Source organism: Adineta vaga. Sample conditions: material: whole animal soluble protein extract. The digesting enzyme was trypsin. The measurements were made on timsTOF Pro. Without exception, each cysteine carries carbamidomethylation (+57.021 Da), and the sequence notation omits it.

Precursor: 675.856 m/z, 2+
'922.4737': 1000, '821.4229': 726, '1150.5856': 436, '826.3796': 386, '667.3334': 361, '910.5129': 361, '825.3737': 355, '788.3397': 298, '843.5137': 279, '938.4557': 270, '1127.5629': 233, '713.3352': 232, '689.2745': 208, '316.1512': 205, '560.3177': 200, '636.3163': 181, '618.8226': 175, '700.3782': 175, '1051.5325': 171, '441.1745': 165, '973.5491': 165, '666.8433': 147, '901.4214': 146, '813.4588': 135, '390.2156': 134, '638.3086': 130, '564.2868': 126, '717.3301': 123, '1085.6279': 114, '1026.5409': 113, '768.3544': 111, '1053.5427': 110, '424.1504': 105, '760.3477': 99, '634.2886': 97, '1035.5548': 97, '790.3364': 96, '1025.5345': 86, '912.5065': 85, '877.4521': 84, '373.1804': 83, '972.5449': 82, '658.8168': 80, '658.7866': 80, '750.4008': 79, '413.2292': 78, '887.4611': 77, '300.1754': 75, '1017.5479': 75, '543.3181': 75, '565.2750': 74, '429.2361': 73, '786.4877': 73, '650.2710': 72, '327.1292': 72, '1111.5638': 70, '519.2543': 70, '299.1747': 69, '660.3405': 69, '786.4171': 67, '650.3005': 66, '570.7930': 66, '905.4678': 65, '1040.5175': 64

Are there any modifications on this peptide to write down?
None to report.

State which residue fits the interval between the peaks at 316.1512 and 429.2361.
The observed gap, 113.0849, agrees with the residue mass of leucine or isoleucine (L/I), 113.0841.

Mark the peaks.
y3 +SQR at 390.22, y5 +GI at 560.32, y7 +FN at 821.42, y8 +T at 922.47, y9 +L at 1035.55, y10 +D at 1150.59, b3 +SID at 316.15, b4 +L at 429.24, y3-NH3 at 373.18, y9-H2O at 1017.55, parent-H2O 2+ at 666.84, parent-NH3 2+ at 667.33

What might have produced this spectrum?
1. SIDLTFNGISQR (very high, 99%)

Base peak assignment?
The signal at m/z 922.4737 corresponds to y8, namely the last 8 residues (TFNGISQR), charge 1+.

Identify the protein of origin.
Serine hydrolase domain-containing protein (EDS130_LOCUS26622, A0A814Y3Z2, Adineta ricciae), residues 1106 to 1117; number of other genes with the same peptide: 6.